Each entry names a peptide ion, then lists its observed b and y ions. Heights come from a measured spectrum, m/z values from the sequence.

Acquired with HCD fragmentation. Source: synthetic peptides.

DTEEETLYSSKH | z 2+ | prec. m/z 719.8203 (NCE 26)
156.0768	77	y(1)
217.0819	48	b(2)
346.1245	26	b(3)
371.2037	26	y(3)
458.2358	47	y(4)
475.1671	27	b(4)
547.2617	16	y(9) 2+
604.2097	13	b(5)
611.7830	30	y(10) 2+
621.2991	100	y(5)
662.3068	36	y(11) 2+
705.2574	16	b(6)
734.3832	38	y(6)
818.3414	13	b(7)
835.4308	94	y(7)
964.4734	78	y(8)
981.4047	17	b(8)
1093.5160	51	y(9)
1222.5586	24	y(10)

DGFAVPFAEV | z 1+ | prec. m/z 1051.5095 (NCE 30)
247.1288	3	y(2)
318.1660	9	y(3)
320.1241	52	b(3)
391.1612	53	b(4)
465.2344	5	y(4)
490.2296	8	b(5)
562.2871	100	y(5)
587.2824	1	b(6)
661.3555	6	y(6)
805.3879	2	b(8)

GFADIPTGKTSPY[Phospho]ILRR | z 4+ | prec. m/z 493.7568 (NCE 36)
166.1137	2	y(2) 2+
175.1190	29	y(1)
205.0972	45	b(2)
222.6557	3	y(3) 2+
276.1343	6	b(3)
279.1977	5	y(4) 2+
331.2201	2	y(2)
444.3041	2	y(3)
449.2390	28	y(6) 2+
457.9097	19	y(11) 3+
490.2606	100	y(12) 3+
492.7550	17	y(7) 2+
527.9553	2	y(13) 3+
543.2788	27	y(8) 2+
607.3263	10	y(9) 2+
635.8370	61	y(10) 2+
686.3608	76	y(11) 2+
734.8872	73	y(12) 2+
800.4178	2	y(5)
897.4706	31	y(6)
984.5026	22	y(7)
1085.5503	25	y(8)
1270.6667	2	y(10)

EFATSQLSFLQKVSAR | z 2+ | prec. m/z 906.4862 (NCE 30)
175.1190	15	y(1)
246.1561	3	y(2)
277.1183	25	b(2)
333.1881	32	y(3)
348.1554	14	b(3)
432.2565	19	y(4)
449.2031	3	b(4)
560.3515	22	y(5)
574.8430	5	y(10) 2+
638.8723	7	y(11) 2+
664.2937	3	b(6)
682.3882	15	y(12) 2+
688.4100	24	y(6)
732.9121	27	y(13) 2+
768.4307	24	y(14) 2+
777.3777	3	b(7)
801.4941	25	y(7)
841.9648	10	y(15) 2+
948.5625	32	y(8)
1035.5946	100	y(9)
1148.6786	49	y(10)
1276.7372	27	y(11)
1363.7692	36	y(12)
1464.8169	15	y(13)
1535.8540	5	y(14)

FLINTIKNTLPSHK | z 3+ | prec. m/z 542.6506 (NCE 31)
147.1128	9	y(1)
234.6319	3	y(4) 2+
261.1598	42	b(2)
284.1717	10	y(2)
371.2037	6	y(3)
374.2438	2	b(3)
462.7667	7	y(8) 2+
468.2565	69	y(4)
519.3087	4	y(9) 2+
523.3057	2	b(9) 2+
569.8326	8	y(10) 2+
581.3406	8	y(5)
589.3344	4	b(5)
626.8541	31	y(11) 2+
682.3882	10	y(6)
683.3961	100	y(12) 2+
702.4185	2	b(6)
739.9381	28	y(13) 2+
796.4312	21	y(7)
924.5261	19	y(8)
1037.6102	5	y(9)
1045.6040	6	b(9)
1138.6578	3	y(10)

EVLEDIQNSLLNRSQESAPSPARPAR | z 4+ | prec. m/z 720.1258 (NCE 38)
172.1080	4	y(3) 2+
175.1190	100	y(1)
229.1183	93	b(2)
334.2036	16	y(6) 2+
342.2024	8	b(3)
343.2088	33	y(3)
426.2459	53	y(8) 2+
461.7645	15	y(9) 2+
471.2449	8	b(4)
505.2805	52	y(10) 2+
541.9485	11	y(15) 3+
569.8018	9	y(11) 2+
579.6432	13	y(16) 3+
586.2719	6	b(5)
617.3379	13	y(17) 3+
633.8311	17	y(12) 2+
646.3486	30	y(18) 3+
667.3998	8	y(6)
677.3471	28	y(13) 2+
684.3629	46	y(19) 3+
727.0491	44	y(20) 3+
754.4318	8	y(7)
764.7438	24	y(21) 3+
803.0861	31	y(22) 3+
812.4191	12	y(15) 2+
846.1003	19	y(23) 3+
851.4846	25	y(8)
868.9612	16	y(16) 2+
883.7950	10	y(24) 3+
925.5032	9	y(17) 2+
969.0192	13	y(18) 2+
1026.0406	14	y(19) 2+

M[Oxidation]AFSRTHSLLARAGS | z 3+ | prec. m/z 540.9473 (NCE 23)
424.1976	100	b(7) 2+
467.7136	100	b(8) 2+
524.2557	50	b(9) 2+
574.3307	50	y(6)
701.8811	100	y(13) 2+

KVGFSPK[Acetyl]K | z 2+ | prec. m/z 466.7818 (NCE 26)
147.1128	13	y(1)
228.1707	13	b(2)
285.1921	2	b(3)
317.2183	3	y(2)
414.2711	32	y(3)
432.2605	3	b(4)
501.3031	16	y(4)
519.2925	4	b(5)
616.3453	1	b(6)
648.3715	5	y(5)
705.3930	100	y(6)
786.4509	11	b(7)
804.4614	55	y(7)

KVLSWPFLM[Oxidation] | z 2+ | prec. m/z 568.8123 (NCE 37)
166.0532	100	y(1)
228.1707	2	b(2)
279.1373	53	y(2)
341.2547	8	b(3)
356.2130	2	b(6) 2+
426.2057	3	y(3)
428.2867	4	b(4)
523.2585	36	y(4)
614.3661	27	b(5)
709.3378	2	y(5)
711.4188	2	b(6)
858.4872	13	b(7)
971.5713	4	b(8)

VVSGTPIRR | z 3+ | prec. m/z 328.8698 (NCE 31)
166.1137	2	y(2) 2+
175.1190	92	y(1)
199.1441	10	b(2)
271.1821	53	y(4) 2+
321.7059	9	y(5) 2+
331.2201	4	y(2)
350.2166	17	y(6) 2+
393.7327	100	y(7) 2+
443.2669	28	y(8) 2+
444.3041	2	y(3)
541.3569	34	y(4)
642.4045	2	y(5)
699.4260	5	y(6)
786.4581	7	y(7)

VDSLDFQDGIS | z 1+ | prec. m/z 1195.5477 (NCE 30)
215.1026	33	b(2)
302.1347	82	b(3)
415.2187	15	b(4)
519.2409	27	y(5)
530.2457	100	b(5)
666.3093	9	y(6)
677.3141	45	b(6)
805.3727	29	b(7)
920.3996	18	b(8)
977.4211	28	b(9)
1090.5051	6	b(10)